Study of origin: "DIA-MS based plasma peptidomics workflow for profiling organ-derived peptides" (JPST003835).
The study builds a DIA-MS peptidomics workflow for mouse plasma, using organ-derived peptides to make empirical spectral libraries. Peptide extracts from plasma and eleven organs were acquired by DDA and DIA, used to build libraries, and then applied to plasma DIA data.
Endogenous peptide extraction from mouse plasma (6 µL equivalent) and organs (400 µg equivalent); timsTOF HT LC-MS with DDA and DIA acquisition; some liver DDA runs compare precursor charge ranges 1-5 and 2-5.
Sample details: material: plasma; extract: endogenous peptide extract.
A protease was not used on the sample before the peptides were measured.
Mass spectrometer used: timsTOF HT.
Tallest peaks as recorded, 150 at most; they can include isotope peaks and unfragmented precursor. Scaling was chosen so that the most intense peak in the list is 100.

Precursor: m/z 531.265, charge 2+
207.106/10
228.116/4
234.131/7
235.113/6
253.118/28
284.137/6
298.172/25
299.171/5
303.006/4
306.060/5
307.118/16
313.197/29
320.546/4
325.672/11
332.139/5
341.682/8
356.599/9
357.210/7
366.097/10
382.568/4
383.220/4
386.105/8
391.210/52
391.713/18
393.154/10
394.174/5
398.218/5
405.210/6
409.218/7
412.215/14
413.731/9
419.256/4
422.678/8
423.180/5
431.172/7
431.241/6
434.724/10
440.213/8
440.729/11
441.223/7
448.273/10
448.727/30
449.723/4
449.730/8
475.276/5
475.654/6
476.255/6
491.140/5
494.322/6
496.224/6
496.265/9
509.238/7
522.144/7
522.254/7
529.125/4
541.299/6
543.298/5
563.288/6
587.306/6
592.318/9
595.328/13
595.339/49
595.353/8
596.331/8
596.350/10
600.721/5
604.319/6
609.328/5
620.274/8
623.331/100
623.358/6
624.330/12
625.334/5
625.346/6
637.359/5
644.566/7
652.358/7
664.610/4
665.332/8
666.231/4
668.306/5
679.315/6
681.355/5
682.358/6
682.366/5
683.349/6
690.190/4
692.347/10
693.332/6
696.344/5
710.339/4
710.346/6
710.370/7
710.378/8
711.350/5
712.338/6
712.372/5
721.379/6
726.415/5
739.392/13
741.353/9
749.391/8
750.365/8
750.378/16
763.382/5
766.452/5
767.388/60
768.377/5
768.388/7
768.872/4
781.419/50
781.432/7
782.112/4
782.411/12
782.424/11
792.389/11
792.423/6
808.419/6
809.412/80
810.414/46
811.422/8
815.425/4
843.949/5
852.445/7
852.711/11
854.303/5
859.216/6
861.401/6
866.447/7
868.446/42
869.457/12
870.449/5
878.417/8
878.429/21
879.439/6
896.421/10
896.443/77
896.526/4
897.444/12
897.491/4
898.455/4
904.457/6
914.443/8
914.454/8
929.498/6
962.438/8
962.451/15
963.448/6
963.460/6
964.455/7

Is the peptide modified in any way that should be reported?
None.

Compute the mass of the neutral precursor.
Neutral mass = 2 × (m/z − 1.00728) = 1060.515 Da.

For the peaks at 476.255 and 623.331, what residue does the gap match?
The two peaks differ by 147.076; this matches phenylalanine (F), residue mass 147.068.

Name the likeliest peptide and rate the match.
{"VGRYFWSF": 0.99}

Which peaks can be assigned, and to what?
| m/z | ion |
|---|---|
| 253.118 | y2 |
| 313.197 | b3 |
| 405.210 | b6++ |
| 440.213 | b7-NH3++ |
| 448.727 | b7++ |
| 476.255 | b4 |
| 522.254 | prec-H2O++ |
| 595.339 | a5 |
| 623.331 | b5 |
| 624.330 | b5 M+1 |
| 625.334 | b5 M+2 |
| 781.419 | a6 |
| 792.389 | b6-NH3 |
| 809.412 | b6 |
| 810.414 | b6 M+1 |
| 811.422 | b6 M+2 |
| 868.446 | a7 |
| 869.457 | a7 M+1 |
| 878.429 | b7-H2O |
| 879.439 | b7-H2O M+1 |
| 896.443 | b7 |
| 897.444 | b7 M+1 |
| 898.455 | b7 M+2 |
| 962.451 | y7 |
| 963.448 | y7 M+1 |
| 963.460 | y7 M+1 |
| 964.455 | y7 M+2 |

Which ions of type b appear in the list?
b3, b4, b5, b6 and b7.

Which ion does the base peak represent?
You are looking at b5 at m/z 623.331, which corresponds to the first 5 residues (VGRYF), charge 1+.